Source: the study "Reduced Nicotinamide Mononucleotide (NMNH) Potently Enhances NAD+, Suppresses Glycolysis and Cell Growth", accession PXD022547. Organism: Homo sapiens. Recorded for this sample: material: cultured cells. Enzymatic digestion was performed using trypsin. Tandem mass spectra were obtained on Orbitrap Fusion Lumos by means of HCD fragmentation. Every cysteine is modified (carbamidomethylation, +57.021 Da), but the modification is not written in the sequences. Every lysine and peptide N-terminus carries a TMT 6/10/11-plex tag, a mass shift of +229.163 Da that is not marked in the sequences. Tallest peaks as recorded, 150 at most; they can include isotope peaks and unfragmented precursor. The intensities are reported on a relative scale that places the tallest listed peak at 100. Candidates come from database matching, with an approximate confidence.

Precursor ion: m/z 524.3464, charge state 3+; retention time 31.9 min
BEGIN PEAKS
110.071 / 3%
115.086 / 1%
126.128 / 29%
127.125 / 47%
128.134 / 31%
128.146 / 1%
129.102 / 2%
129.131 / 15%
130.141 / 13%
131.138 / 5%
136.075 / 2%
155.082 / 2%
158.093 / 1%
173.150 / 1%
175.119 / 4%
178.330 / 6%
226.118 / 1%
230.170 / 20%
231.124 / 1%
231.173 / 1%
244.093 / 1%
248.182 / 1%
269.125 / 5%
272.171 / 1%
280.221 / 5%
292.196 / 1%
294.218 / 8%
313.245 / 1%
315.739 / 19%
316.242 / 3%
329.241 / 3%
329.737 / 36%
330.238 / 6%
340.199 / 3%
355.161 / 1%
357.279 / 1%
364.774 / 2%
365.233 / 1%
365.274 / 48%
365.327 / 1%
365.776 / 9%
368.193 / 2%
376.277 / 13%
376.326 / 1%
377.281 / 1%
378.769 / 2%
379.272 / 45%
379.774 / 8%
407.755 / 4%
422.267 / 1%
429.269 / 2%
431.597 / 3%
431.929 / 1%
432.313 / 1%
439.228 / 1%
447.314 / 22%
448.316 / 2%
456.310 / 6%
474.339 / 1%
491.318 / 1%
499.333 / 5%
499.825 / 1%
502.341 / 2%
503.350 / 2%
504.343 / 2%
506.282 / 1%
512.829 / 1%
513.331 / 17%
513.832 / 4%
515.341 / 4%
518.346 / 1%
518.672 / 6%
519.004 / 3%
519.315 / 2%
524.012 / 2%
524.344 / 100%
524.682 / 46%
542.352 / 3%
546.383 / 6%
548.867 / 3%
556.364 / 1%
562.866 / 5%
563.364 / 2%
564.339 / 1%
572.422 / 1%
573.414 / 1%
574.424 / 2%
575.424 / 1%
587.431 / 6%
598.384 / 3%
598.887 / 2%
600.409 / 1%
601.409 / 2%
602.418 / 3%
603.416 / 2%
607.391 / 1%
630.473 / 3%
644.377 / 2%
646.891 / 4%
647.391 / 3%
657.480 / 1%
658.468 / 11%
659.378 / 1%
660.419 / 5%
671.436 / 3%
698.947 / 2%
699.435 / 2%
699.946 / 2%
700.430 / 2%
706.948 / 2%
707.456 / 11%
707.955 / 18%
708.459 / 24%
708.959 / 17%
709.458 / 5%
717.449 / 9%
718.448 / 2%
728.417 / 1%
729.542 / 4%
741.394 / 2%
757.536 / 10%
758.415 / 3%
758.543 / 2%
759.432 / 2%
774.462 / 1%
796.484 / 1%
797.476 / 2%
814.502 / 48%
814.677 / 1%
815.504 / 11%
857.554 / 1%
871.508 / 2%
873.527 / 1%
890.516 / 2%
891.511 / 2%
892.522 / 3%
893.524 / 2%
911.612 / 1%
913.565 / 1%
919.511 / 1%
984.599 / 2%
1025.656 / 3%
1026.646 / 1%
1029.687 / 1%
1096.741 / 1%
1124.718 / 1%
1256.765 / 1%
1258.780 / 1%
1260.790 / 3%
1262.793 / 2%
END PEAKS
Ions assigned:
tag reporter 126.128
tag reporter 127.125
tag reporter 128.134
tag reporter 129.131
tag reporter 130.141
tag reporter 131.138
int PG 155.082
intact tag 230.170
intact tag iso1 231.173
int PGN 269.125
y6^3 272.171
b1^2 294.218
b2^2 329.737
b2^2 iso1 330.238
int VPGN 368.193
y1 376.277
y1 iso1 377.281
b3^2 379.272
b3^2 iso1 379.774
y6^2 407.755
int PGNVA 439.228
y2 447.314
y2 iso1 448.316
b5^2 456.310
b6^2 513.331
b6^2 iso1 513.832
precursor-H2O^3 518.346
precursor-NH3^3 518.672
precursor-NH3^3 iso1 519.004
precursor^3 524.344
precursor^3 iso1 524.682
y3 546.383
b7^2 562.866
b7^2 iso1 563.364
b1 587.431
b8^2 598.384
b8^2 iso1 598.887
a2 630.473
b2 658.468
y5 717.449
y5 iso1 718.448
a3 729.542
b3 757.536
b3 iso1 758.543
y6-NH3 797.476
y6 814.502
y6 iso1 815.504
b5 911.612
y7 913.565
y8 984.599
b6 1025.656
b7 1124.718
Hits:
1) KAVPGNVAK | near certain, 99%
Formula: C63[13C]12H130N15[15N]3O17; Backbone bonds with an ion: 8 of 8; Species: Homo sapiens; Measured neutral mass: 1570.017 Da; Order not fixed by the main ion series: none